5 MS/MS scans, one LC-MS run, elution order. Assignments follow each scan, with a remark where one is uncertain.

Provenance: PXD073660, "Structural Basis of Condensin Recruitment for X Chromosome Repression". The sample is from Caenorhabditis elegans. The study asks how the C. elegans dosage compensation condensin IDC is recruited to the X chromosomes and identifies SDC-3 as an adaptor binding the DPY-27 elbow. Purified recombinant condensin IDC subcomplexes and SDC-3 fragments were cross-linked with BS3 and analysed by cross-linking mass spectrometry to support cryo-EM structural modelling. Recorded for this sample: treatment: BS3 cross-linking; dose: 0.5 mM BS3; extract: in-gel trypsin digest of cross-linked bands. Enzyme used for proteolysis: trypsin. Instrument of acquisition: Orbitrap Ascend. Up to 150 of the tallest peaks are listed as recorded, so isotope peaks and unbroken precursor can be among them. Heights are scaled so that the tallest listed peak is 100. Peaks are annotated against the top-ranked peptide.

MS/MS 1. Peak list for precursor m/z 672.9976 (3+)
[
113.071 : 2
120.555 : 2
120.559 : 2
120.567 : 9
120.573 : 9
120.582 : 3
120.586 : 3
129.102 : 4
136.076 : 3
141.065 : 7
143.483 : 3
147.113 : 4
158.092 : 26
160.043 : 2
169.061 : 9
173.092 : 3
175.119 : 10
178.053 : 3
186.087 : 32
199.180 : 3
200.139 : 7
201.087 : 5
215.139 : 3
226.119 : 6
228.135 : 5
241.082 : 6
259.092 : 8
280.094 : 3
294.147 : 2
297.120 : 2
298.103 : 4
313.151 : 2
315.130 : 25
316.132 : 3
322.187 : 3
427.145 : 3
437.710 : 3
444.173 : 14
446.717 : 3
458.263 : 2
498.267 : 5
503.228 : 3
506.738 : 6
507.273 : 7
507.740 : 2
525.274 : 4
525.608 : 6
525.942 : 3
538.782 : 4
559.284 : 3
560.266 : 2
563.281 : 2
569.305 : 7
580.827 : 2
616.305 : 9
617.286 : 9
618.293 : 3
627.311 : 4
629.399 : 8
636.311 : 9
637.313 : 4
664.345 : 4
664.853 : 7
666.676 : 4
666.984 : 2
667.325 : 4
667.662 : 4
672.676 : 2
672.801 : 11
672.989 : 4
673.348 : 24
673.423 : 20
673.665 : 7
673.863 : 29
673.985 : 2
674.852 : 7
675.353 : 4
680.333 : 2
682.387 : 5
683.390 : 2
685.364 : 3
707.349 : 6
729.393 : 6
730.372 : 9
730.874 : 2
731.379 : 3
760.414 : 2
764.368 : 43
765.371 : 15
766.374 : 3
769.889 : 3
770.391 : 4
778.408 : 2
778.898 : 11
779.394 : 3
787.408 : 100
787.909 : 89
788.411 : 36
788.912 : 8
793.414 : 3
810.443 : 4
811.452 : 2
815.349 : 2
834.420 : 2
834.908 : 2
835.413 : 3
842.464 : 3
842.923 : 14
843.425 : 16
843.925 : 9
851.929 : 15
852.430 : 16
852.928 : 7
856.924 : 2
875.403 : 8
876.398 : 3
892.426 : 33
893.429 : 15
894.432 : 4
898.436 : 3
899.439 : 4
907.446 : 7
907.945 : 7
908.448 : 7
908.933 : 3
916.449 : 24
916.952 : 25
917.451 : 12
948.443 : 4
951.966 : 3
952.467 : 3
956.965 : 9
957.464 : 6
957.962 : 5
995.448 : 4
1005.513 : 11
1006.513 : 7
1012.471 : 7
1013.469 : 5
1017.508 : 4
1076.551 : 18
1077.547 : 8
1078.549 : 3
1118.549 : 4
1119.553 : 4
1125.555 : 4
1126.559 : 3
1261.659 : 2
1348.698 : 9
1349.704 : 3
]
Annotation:
  175.119 y1 +R
  322.187 y2 +F
  507.273 y4 +NA
  636.311 y5 +E
  707.349 y6 +A
  764.368 y7 +G
  892.426 y8 +Q
  446.717 y8 2+
  1005.513 y9 +I
  1076.551 y10 +A
  538.782 y10 2+
  1261.659 y11 +K[Carbamidomethyl]
  1348.698 y12 +S
  674.852 y12 2+
  787.408 y14 2+ +PQ
  851.929 y15 2+ +E
  916.449 y16 2+ +E
  951.966 y17 2+ +A
  186.087 b2 +NA
  315.130 b3 +E
  444.173 b4 +E
  1012.471 b9
  506.738 b9 2+
  1125.555 b10 +I
  563.281 b10 2+
  627.311 b11 2+ +Q
  875.403 y8-NH3
  437.710 y8-H2O 2+
  730.372 y13-NH3 2+
  778.408 y14-H2O 2+
  778.898 y14-NH3 2+
  842.923 y15-H2O 2+
  907.446 y16-H2O 2+
  169.061 b2-NH3
  297.120 b3-H2O
  298.103 b3-NH3
  427.145 b4-NH3
  995.448 b9-NH3
  158.092 a2
  667.325 prec-NH3 3+
  173.092 int(AE-CO)
  201.087 int(AE)
  226.119 int(PQ)
  241.082 int(EE-H2O)
  259.092 int(EE)
  313.151 int(PQS)
  498.267 int(PQSK[Carbamidomethyl])
  569.305 int(PQSK[Carbamidomethyl]A)
  682.387 int(PQSK[Carbamidomethyl]AI)
  316.132 b3 13C
  637.313 y5 13C
  667.662 prec-NH3 3+ 13C
  675.353 y12 2+ 13C
  683.390 int(PQSK[Carbamidomethyl]AI) 13C
  730.874 y13-NH3 2+ 13C
  731.379 y13-NH3 2+ 13C2
  765.371 y7 13C
  766.374 y7 13C2
  779.394 y14-NH3 2+ 13C
  787.909 y14 2+ 13C
  788.411 y14 2+ 13C2
  788.912 y14 2+ 13C3
  843.425 y15-H2O 2+ 13C
  843.925 y15-H2O 2+ 13C2
  852.430 y15 2+ 13C
  852.928 y15 2+ 13C2
  876.398 y8-NH3 13C
  893.429 y8 13C
  894.432 y8 13C2
  907.945 y16-H2O 2+ 13C
  908.448 y16-H2O 2+ 13C2
  916.952 y16 2+ 13C
  917.451 y16 2+ 13C2
  952.467 y17 2+ 13C
  1006.513 y9 13C
  1013.469 b9 13C
  1077.547 y10 13C
  1078.549 y10 13C2
  1126.559 b10 13C
  1349.704 y12 13C
Rank 1: NAEEPQSK[Carbamidomethyl]AIQGAENAFR
How sure: 0.90
Formula: C84H133N27O31 | Calculated mass: 2015.9661 Da | Bond coverage: 15 of 17 | Source protein: Condensin complex subunit 1 (dpy-28, Q9U2M1) | Observed mass: 2015.971 Da

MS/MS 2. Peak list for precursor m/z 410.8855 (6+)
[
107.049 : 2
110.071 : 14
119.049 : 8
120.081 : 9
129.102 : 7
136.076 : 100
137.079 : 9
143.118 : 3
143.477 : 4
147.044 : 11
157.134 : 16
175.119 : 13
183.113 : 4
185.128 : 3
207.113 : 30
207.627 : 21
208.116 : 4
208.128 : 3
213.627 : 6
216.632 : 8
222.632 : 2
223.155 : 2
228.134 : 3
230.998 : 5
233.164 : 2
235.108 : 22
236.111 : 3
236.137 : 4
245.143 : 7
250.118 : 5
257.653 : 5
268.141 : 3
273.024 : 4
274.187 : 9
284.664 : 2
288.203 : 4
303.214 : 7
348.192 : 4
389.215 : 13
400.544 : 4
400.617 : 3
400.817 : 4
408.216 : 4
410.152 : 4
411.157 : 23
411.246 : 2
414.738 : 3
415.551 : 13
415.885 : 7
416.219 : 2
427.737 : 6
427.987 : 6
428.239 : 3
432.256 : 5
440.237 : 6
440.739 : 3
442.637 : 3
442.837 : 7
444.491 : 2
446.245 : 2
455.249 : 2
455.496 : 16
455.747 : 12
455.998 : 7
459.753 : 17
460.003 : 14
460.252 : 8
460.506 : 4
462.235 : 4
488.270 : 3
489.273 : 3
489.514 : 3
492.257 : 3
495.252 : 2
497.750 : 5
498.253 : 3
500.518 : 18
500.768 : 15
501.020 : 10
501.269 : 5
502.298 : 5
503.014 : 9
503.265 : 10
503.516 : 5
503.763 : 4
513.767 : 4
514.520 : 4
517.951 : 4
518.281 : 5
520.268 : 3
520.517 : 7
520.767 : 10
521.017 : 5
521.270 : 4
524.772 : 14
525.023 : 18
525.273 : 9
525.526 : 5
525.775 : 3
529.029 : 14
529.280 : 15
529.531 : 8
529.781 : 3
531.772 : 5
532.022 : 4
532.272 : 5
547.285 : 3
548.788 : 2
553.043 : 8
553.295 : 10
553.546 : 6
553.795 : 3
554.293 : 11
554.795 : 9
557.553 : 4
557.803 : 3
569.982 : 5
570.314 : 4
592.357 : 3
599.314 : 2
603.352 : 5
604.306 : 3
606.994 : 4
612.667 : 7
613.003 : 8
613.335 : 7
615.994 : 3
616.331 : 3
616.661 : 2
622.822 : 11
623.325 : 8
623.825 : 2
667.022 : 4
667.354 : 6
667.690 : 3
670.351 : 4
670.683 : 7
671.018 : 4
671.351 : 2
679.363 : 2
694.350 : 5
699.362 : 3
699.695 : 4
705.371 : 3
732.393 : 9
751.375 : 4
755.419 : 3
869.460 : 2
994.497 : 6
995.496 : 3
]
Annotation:
  175.119 y1 +R
  303.214 y2 +K
  432.256 y3 +E
  216.632 y3 2+
  547.285 y4 +D
  694.350 y5 +F
  440.237 y6 2+ +K[Carbamidomethyl]
  994.497 y7 +D
  497.750 y7 2+
  554.293 y8 2+ +I
  622.822 y9 2+ +H
  415.551 y9 3+
  679.363 y10 2+ +L
  517.951 y12 3+ +PP
  569.982 y13 3+ +R
  612.667 y14 3+ +Q
  667.022 y15 3+ +Y
  235.108 b2 +YA
  348.192 b3 +L
  462.235 b4 +N
  207.627 y3-H2O 2+
  207.113 a2
  157.134 int(AL-CO)
  185.128 int(AL)
  228.134 int(LN)
  110.071 immonium H
  120.081 immonium F
  136.076 immonium Y
  137.079 immonium Y 13C
  208.116 a2 13C
  208.128 y3-H2O 2+ 13C
  236.111 b2 13C
  415.885 y9 3+ 13C
  416.219 y9 3+ 13C2
  440.739 y6 2+ 13C
  498.253 y7 2+ 13C
  518.281 y12 3+ 13C
  554.795 y8 2+ 13C
  570.314 y13 3+ 13C
  613.003 y14 3+ 13C
  613.335 y14 3+ 13C2
  623.325 y9 2+ 13C
  623.825 y9 2+ 13C2
  667.354 y15 3+ 13C
  667.690 y15 3+ 13C2
  995.496 y7 13C
Rank 1: YALNYQRPPLHIDK[Carbamidomethyl]FDEKR
How sure: 0.55
Next best: YALNYQRPPLHIDKFD[Carbamidomethyl]EKR (0.10)
The peaks do not settle the modification site.
Observed mass: 2459.269 Da

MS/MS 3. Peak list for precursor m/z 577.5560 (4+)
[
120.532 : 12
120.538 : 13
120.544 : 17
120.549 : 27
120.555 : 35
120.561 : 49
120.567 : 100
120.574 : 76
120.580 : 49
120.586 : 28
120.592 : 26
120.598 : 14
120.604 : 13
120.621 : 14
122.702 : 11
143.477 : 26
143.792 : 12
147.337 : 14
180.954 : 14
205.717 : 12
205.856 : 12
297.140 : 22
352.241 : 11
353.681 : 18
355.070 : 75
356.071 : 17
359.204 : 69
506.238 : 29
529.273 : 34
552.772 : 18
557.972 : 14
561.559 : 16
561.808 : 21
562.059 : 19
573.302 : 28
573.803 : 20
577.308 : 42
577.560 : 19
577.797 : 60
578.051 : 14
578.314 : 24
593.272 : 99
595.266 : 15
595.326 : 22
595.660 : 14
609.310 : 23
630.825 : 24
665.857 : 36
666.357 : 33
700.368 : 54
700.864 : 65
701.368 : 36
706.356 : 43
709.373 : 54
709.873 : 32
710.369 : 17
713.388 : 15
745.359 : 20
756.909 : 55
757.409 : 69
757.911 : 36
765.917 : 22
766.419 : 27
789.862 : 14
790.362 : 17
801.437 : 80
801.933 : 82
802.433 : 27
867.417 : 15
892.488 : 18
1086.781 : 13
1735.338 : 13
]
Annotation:
  359.204 y3 +PSR
  506.238 y4 +M[Oxidation]
  593.272 y5 +S
  297.140 y5 2+
  706.356 y6 +L
  353.681 y6 2+
  552.772 b9 2+
  609.310 b10 2+ +L
  665.857 b11 2+ +L
  709.373 b12 2+ +S
  765.917 b13 2+ +L
  801.437 b14 2+ +A
  529.273 y5-CH4SO
  700.368 b12-H2O 2+
  700.864 b12-NH3 2+
  756.909 b13-H2O 2+
  757.409 b13-NH3 2+
  892.488 b16-H2O 2+
  561.559 prec-CH4SO 4+
  573.302 prec-NH3 4+
  577.560 prec 4+
  561.808 prec-CH4SO 4+ 13C
  562.059 prec-CH4SO 4+ 13C2
  666.357 b11 2+ 13C
  701.368 b12-NH3 2+ 13C
  709.873 b12 2+ 13C
  710.369 b12 2+ 13C2
  757.911 b13-NH3 2+ 13C
  766.419 b13 2+ 13C
  801.933 b14 2+ 13C
  802.433 b14 2+ 13C2
Rank 1: K[Carbamidomethyl]VHINGC[Carbamidomethyl]HTLLSLALSM[Oxidation]PSR
How sure: 0.15
Next best: KVHINGC[Carbamidomethyl]H[Carbamidomethyl]TLLSLALSM[Oxidation]PSR (0.10); KVH[Carbamidomethyl]INGC[Carbamidomethyl]HTLLSLALSM[Oxidation]PSR (0.10)
The peaks do not settle the modification site.
Observed mass: 2306.195 Da

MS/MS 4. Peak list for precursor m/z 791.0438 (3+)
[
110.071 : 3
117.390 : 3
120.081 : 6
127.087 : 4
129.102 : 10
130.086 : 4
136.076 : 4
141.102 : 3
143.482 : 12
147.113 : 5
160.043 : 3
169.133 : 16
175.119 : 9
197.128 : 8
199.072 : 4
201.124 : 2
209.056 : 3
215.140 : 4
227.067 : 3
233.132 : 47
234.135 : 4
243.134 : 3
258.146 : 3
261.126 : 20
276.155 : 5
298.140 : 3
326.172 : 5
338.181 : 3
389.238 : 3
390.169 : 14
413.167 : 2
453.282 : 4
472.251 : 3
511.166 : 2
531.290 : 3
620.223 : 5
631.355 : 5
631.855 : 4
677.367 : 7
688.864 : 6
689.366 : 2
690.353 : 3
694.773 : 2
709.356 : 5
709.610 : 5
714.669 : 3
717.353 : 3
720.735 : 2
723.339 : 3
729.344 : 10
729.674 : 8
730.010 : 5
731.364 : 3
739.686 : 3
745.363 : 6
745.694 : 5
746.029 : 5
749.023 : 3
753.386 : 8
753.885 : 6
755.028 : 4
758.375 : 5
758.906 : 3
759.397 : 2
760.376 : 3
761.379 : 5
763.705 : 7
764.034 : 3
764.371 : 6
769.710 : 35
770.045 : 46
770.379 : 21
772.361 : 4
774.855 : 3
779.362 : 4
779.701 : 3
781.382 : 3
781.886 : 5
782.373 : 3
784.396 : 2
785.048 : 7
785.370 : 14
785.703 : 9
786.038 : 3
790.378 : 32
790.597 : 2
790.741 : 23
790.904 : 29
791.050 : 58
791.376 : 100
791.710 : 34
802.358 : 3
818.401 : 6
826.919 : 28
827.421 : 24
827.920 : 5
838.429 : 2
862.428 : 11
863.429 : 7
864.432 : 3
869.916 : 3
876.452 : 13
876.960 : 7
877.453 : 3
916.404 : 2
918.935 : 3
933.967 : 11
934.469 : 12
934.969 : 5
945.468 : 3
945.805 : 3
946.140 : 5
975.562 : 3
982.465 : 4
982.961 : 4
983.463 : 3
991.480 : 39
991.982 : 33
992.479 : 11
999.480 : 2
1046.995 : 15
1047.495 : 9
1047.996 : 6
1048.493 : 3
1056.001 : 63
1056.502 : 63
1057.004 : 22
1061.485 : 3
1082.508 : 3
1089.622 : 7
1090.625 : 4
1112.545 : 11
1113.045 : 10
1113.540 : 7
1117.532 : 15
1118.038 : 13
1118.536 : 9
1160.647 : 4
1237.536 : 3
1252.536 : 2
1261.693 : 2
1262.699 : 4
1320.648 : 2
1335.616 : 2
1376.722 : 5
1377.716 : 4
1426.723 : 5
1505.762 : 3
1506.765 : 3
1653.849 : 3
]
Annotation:
  147.113 y1 +K
  276.155 y2 +E
  389.238 y3 +L
  677.367 y5 +C[Carbamidomethyl]K
  975.562 y7 +K[Carbamidomethyl]I
  1160.647 y9 +AN
  1261.693 y10 +T
  631.355 y10 2+
  1376.722 y11 +D
  688.864 y11 2+
  1505.762 y12 +E
  753.386 y12 2+
  826.919 y13 2+ +F
  876.452 y14 2+ +V
  933.967 y15 2+ +D
  991.480 y16 2+ +D
  1056.001 y17 2+ +E
  1112.545 y18 2+ +L
  261.126 b2 +M[Oxidation]L
  390.169 b3 +E
  620.223 b5 +DD
  129.102 y1-H2O
  130.086 y1-NH3
  258.146 y2-H2O
  818.401 y13-NH3 2+
  1046.995 y17-H2O 2+
  197.128 b2-CH4SO
  326.172 b3-CH4SO
  802.358 b7-CH4SO
  233.132 a2
  769.710 prec-CH4SO 3+
  785.370 prec-NH3 3+
  215.140 int(LE-CO)
  243.134 int(LE)
  472.251 int(TANK[Carbamidomethyl])
  120.081 immonium F
  234.135 a2 13C
  631.855 y10 2+ 13C
  689.366 y11 2+ 13C
  753.885 y12 2+ 13C
  770.045 prec-CH4SO 3+ 13C
  770.379 prec-CH4SO 3+ 13C2
  785.703 prec-NH3 3+ 13C
  786.038 prec-NH3 3+ 13C2
  827.421 y13 2+ 13C
  827.920 y13 2+ 13C2
  876.960 y14 2+ 13C
  934.469 y15 2+ 13C
  934.969 y15 2+ 13C2
  991.982 y16 2+ 13C
  992.479 y16 2+ 13C2
  1047.495 y17-H2O 2+ 13C
  1047.996 y17-H2O 2+ 13C2
  1048.493 y17-H2O 2+ 13C3
  1056.502 y17 2+ 13C
  1057.004 y17 2+ 13C2
  1113.045 y18 2+ 13C
  1113.540 y18 2+ 13C2
  1262.699 y10 13C
  1377.716 y11 13C
  1506.765 y12 13C
Rank 1: M[Oxidation]LEDDVFEDTANK[Carbamidomethyl]IC[Carbamidomethyl]KLEK
How sure: 0.65
Next best: M[Oxidation]LEDDVFEDTANKIC[Carbamidomethyl]K[Carbamidomethyl]LEK (0.05)
The peaks do not settle the modification site.
Observed mass: 2370.110 Da

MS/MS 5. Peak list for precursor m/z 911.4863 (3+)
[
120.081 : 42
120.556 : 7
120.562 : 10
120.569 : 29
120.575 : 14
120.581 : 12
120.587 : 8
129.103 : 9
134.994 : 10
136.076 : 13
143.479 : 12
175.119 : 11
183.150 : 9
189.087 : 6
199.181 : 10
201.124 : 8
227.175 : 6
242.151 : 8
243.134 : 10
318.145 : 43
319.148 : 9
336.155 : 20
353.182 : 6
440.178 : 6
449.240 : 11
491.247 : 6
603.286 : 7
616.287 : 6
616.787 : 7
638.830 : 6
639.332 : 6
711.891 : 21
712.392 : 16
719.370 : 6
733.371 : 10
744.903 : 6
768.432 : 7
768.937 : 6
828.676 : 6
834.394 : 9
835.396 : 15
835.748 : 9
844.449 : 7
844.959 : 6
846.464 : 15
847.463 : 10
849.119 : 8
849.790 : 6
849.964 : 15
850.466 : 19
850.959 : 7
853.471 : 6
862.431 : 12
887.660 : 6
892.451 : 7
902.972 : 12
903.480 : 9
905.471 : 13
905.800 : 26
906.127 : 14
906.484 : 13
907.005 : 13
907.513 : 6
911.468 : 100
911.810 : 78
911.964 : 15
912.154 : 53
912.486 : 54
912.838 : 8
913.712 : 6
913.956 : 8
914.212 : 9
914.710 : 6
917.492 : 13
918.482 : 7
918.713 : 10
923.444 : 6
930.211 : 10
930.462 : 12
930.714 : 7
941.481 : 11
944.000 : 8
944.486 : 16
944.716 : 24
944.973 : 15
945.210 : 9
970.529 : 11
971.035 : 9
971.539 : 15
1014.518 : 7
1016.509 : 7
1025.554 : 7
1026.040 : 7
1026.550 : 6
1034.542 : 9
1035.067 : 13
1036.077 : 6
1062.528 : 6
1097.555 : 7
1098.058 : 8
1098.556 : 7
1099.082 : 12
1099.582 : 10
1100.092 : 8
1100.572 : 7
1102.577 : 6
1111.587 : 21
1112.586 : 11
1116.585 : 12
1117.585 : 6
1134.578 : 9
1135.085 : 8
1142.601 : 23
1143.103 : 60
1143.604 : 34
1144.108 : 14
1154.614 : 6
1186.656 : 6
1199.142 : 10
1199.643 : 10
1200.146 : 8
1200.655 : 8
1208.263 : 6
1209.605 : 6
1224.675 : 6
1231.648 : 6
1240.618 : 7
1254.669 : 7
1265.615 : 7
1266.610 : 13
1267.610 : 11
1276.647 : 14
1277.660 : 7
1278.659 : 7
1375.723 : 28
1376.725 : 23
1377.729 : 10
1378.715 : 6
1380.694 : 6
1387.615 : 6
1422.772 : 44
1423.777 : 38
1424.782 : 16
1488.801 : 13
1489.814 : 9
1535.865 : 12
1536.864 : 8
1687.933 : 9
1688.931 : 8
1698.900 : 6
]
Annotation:
  941.481 y8
  1111.587 y10 +GI
  1224.675 y11 +L
  1422.772 y13 +PT
  711.891 y13 2+
  1535.865 y14 +L
  768.432 y14 2+
  849.964 y15 2+ +Y
  970.529 y17 2+ +QL
  1099.082 y19 2+ +EQ
  1142.601 y20 2+ +S
  189.087 b2 +ST
  336.155 b3 +F
  449.240 b4 +L
  1025.554 y18-H2O 2+
  318.145 b3-H2O
  1016.509 b9-H2O
  905.471 prec-H2O 3+
  905.800 prec-NH3 3+
  120.081 immonium F
  136.076 immonium Y
  319.148 b3-H2O 13C
  712.392 y13 2+ 13C
  768.937 y14 2+ 13C
  850.466 y15 2+ 13C
  906.127 prec-NH3 3+ 13C
  971.035 y17 2+ 13C
  971.539 y17 2+ 13C2
  1099.582 y19 2+ 13C
  1100.092 y19 2+ 13C2
  1112.586 y10 13C
  1143.103 y20 2+ 13C
  1143.604 y20 2+ 13C2
  1144.108 y20 2+ 13C3
  1423.777 y13 13C
  1424.782 y13 13C2
  1536.864 y14 13C
Rank 1: STFLSEQQLYLPTLGIENKPHVAF
How sure: 0.90
Formula: C127H194N30O37 | Calculated mass: 2731.4221 Da | Bond coverage: 11 of 23 | Source protein: Condensin complex subunit dpy-26 (dpy-26, G5EGE9) | Observed mass: 2731.437 Da